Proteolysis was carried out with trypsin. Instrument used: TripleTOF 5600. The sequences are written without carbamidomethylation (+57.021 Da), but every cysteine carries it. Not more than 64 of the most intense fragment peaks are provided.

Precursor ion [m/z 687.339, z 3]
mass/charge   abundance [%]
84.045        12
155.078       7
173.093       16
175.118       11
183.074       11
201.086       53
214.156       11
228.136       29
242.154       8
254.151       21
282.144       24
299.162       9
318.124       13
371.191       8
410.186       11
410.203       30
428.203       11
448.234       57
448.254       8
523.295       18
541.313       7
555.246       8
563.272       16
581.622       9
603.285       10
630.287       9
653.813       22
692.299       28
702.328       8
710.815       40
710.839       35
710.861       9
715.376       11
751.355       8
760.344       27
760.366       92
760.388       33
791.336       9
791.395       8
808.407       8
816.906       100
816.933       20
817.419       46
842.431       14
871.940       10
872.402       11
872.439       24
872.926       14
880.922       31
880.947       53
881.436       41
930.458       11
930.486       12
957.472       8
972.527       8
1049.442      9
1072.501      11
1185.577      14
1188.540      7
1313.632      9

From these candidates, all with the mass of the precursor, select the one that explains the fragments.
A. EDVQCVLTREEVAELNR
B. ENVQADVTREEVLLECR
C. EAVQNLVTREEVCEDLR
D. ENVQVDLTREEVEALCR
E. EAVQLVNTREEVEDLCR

Candidate E: EAVQLVNTREEVEDLCR. b and y ion matches: 1 for A, 1 for B, 9 for C, 3 for D and 13 for E.

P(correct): 99%
Identified fragments: E-H2O immonium (84.05) | a2 (173.09) | y1 (175.12) | b2-H2O (183.07) | b2 (201.09) | int(VQ) (228.14) | b3-H2O (282.14) | y2-NH3 (318.12) | b4-H2O (410.20) | y3 (448.23) | b5-H2O (523.30) | y4 (563.27) | y9++ (603.29) | y10++ (653.81) | y5 (692.30) | y11-NH3++ (702.33) | y11++ (710.84) | y12-H2O++ (751.36) | y12++ (760.37) | y13++ (816.91) | y14-H2O++ (871.94) | y14++ (880.92) | y15++ (930.46) | y16-NH3++ (957.47) | y8 (1049.44) | y9-NH3 (1188.54)